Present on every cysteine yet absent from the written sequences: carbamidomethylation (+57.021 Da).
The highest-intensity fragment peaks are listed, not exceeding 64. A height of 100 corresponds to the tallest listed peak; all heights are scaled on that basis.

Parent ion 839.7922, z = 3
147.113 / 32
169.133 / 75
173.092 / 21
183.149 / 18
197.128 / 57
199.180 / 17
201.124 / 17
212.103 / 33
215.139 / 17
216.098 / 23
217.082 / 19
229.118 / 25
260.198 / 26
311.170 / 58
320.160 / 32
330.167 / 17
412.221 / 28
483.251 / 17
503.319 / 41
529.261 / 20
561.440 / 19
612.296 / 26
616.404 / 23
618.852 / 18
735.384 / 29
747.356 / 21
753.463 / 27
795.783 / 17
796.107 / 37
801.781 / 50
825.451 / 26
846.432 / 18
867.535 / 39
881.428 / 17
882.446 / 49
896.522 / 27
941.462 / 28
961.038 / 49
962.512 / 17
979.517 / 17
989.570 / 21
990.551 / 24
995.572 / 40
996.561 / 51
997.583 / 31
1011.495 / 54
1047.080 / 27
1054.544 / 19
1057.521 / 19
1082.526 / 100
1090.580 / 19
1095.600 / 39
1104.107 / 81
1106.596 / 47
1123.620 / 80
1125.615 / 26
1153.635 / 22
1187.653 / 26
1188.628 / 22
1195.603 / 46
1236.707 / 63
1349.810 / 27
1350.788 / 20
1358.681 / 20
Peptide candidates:
1) [+43.0058]-APVNTAELTDLLIQQNHIGSVIK	confident, 99%
PTMs: carbamylation on the N-terminus | Chemical formula: C110H185N31O36 | Precursor error: -2.0 ppm | From protein: BRCA2 and CDKN1A-interacting protein (BCCIP, Q9P287) | Residues the ladder does not order: L8-L12, Q15-N16, G19-V21
Peak assignments: 147.113 (y1), 169.133 (PV-CO internal), 173.092 (TA internal), 197.128 (PV internal), 201.124 (DL-CO internal), 212.103 (b2), 215.139 (y4-NH3²⁺), 216.098 (NT internal), 217.082 (TD internal), 229.118 (DL internal), 260.198 (y2), 311.170 (b3), 330.167 (LTD internal), 412.221 (PVNT internal), 503.319 (y5), 612.296 (PVNTAE internal), 616.404 (y6), 618.852 (y11²⁺), 753.463 (y7), 801.781 (y22³⁺), 896.522 (y16²⁺), 961.038 (y17²⁺), 995.572 (y9), 996.561 (y18²⁺), 1047.080 (y19²⁺), 1095.600 (y20-NH3²⁺), 1104.107 (y20²⁺), 1106.596 (y10-NH3), 1123.620 (y10), 1153.635 (y21²⁺), 1236.707 (y11)

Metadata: This sample is of Homo sapiens origin. Conditions of this sample: strain: NB4; material: cells; medium: RPMI-1640; method: label-free nanoLC-MS/MS, Q Exactive, Top10 HCD. Protein digestion was performed with trypsin. Fragmentation was carried out by HCD.